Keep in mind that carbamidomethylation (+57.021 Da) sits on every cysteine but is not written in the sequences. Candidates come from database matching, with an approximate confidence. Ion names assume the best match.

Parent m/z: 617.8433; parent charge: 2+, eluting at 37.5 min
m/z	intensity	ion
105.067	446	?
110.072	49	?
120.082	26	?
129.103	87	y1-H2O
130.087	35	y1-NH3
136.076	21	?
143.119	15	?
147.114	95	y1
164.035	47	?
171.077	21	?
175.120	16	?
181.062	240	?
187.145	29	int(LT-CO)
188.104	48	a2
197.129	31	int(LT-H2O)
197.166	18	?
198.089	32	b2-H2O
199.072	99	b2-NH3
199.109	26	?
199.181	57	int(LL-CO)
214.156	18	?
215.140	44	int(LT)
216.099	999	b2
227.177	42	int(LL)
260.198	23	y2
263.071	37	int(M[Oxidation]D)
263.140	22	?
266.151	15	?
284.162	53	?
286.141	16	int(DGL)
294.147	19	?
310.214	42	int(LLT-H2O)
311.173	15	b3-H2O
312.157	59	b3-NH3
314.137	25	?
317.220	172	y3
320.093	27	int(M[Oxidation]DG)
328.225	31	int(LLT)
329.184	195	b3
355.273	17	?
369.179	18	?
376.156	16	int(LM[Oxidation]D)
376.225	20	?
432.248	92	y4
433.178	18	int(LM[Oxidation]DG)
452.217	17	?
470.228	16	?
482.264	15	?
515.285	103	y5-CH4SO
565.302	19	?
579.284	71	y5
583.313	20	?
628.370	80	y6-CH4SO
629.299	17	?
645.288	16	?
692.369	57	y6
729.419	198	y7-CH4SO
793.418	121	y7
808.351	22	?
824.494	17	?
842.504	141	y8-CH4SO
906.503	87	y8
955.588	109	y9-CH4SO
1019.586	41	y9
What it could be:
- SQLLTLM[Oxidation]DGLK | near certain, 99%
PTMs: oxidation on M7 | Formula: C53H95N13O18S | Calculated monoisotopic mass: 1233.6639 Da | Intensity explained: 72% | Cleavages seen: 9 of 10 | Species: Homo sapiens | Order not fixed by the main ion series: S1-Q2

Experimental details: The sample derives from Homo sapiens. Sample conditions: clinical group: histologically normal; time: adult; material: B cells; extract: basic reversed-phase peptide fractionation; method: basic reversed-phase fractionation, LTQ Orbitrap Velos; fraction: 08. Peptides were fragmented with HCD.